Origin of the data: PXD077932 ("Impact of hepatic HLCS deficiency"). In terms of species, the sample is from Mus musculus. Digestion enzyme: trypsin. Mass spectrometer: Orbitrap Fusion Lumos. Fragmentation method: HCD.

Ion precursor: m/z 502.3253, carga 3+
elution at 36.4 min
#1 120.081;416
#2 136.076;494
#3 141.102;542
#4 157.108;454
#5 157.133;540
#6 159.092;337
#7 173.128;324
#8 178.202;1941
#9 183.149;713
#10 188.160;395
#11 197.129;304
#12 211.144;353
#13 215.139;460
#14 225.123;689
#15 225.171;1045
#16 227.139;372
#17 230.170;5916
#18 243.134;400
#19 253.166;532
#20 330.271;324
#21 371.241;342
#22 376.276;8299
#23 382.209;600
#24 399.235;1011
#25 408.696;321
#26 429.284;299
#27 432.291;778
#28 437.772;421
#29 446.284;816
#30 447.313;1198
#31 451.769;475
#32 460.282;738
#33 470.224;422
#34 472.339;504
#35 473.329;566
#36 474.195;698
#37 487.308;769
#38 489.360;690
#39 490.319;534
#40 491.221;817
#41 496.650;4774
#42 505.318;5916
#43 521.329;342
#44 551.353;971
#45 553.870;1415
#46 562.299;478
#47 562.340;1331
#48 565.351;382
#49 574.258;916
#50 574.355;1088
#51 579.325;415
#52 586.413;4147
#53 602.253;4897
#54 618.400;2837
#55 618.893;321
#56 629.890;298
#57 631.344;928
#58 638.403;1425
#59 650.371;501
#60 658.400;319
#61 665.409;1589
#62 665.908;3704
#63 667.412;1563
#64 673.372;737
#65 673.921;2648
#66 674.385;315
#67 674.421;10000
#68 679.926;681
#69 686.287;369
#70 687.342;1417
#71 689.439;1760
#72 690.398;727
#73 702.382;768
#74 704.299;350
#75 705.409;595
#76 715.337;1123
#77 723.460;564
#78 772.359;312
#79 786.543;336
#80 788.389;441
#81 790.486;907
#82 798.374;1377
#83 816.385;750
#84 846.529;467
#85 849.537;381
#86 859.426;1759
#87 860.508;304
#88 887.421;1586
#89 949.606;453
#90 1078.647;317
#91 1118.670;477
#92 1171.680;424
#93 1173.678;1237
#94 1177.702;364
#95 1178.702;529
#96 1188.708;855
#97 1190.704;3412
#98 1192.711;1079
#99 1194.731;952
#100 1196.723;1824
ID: RLEYK[TMT6plex]PIK[TMT6plex], probability 0.99
Elemental formula: C65[13C]8H123N15[15N]2O16
Calculated monoisotopic mass: 1503.9543 Da
Share of listed intensity explained: 26%
Backbone bonds with an ion: 5 of 7
Order not fixed by the main ion series: R1-E3
Peak labels: y1 = 376.276, whole tag = 230.170, precursor-NH3+++ = 496.650, y3 = 586.413, y5++ = 553.870, b3 = 399.235, b5++ = 460.282, y2 = 489.360, b3-NH3 = 382.209, b2-NH3 = 253.166, y4++ = 472.339, internal-EYK[TMT6plex] = 650.371, immonium Y = 136.076, b4 = 562.299, b5-NH3++ = 451.769, b7++ = 565.351, a3 = 371.241